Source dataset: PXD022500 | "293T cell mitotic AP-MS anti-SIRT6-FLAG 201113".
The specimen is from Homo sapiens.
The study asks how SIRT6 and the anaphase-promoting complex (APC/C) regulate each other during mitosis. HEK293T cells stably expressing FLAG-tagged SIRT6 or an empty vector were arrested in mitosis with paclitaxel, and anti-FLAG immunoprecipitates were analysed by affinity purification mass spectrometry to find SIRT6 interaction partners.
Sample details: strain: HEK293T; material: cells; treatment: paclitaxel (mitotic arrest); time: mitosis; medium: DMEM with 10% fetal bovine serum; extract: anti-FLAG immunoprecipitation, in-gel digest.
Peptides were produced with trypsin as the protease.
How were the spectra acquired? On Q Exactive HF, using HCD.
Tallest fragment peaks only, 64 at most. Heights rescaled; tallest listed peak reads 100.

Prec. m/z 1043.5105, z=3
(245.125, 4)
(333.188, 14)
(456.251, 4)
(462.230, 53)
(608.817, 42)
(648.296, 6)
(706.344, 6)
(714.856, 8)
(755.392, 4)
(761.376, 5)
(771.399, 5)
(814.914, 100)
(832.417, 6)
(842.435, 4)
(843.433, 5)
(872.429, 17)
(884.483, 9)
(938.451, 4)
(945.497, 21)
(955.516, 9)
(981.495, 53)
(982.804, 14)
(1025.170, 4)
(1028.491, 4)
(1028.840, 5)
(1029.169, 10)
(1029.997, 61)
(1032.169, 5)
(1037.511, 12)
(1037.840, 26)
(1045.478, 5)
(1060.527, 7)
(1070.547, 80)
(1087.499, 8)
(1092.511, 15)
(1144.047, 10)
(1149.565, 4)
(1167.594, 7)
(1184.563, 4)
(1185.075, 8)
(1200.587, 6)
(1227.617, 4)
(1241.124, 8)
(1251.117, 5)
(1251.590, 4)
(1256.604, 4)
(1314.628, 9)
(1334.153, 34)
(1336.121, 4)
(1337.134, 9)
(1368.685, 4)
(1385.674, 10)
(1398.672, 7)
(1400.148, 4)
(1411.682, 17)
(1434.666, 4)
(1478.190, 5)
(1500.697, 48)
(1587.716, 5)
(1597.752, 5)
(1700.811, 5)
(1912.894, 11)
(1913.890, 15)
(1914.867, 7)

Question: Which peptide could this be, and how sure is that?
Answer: {"GELRD[Carbamidomethyl]TILDWEDSLPDRDLALADEASR": "probable, 85%", "another sequence or form": "unlikely, 15%"}

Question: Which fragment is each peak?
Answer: 814.914 y15(2+) | 1070.547 b9 | 1029.997 y18(2+) | 462.230 y4 | 1500.697 b12 | 608.817 y11(2+) | 1334.153 b23(2+) | 1037.840 precursor-NH3(3+) | 945.497 y9 | 1411.682 y13-NH3 | 872.429 y16(2+) | 1092.511 b18(2+) | 1913.890 b16 isotope | 333.188 y3 | 1037.511 precursor-H2O(3+) | 1912.894 b16 | 1385.674 b11 | 1144.047 y20(2+) | 1337.134 y23(2+) | 955.516 b8 | 1314.628 y12-NH3 | 1087.499 y19(2+) | 1241.124 b21(2+) | 1185.075 b20(2+) isotope | 714.856 y13(2+) | 1060.527 y10 | 1398.672 b24(2+) | 706.344 y13-NH3(2+) | 1200.587 y21(2+) | 648.296 y6 | 832.417 y8 | 1700.811 b14 | 761.376 y7 | 1587.716 b13 | 771.399 y14(2+) | 1251.117 y22(2+) | 843.433 b7 isotope | 842.435 b7 | 245.125 y2-NH3 | 1184.563 b20(2+) | 456.251 b4